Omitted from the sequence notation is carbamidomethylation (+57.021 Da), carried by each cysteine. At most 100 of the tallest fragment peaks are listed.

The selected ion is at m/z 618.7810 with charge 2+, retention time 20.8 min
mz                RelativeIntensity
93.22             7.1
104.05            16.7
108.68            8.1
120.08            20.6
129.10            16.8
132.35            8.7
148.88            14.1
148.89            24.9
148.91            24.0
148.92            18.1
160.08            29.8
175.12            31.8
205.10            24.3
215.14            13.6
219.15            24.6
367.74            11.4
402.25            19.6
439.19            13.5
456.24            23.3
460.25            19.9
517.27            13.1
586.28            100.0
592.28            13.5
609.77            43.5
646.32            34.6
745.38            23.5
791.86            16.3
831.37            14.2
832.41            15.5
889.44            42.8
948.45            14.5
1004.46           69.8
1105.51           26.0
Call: MTDGSVEDVQR
Chance of being right: 0.99
Modified residues: none; Formula: C48H81N15O21S; Theoretical neutral mass: 1235.5452 Da; Cleavages seen: 9 of 10; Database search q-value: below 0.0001
Marked peaks: immonium M (104.05), y(1) (175.12), a(2) (205.10), y(3) (402.25), y(4) (517.27), precursor-H2O 2+ (609.77), y(5) (646.32), y(6) (745.38), y(7) (832.41), y(8) (889.44), y(9) (1004.46), y(10) (1105.51)

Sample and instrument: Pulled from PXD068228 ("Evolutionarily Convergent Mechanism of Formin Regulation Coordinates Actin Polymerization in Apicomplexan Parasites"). Sample organism: Toxoplasma gondii ME49. Recorded for this sample: strain: ME49; extract: in-gel tryptic digest. Digestion enzyme: trypsin. These spectra were measured on Orbitrap Eclipse.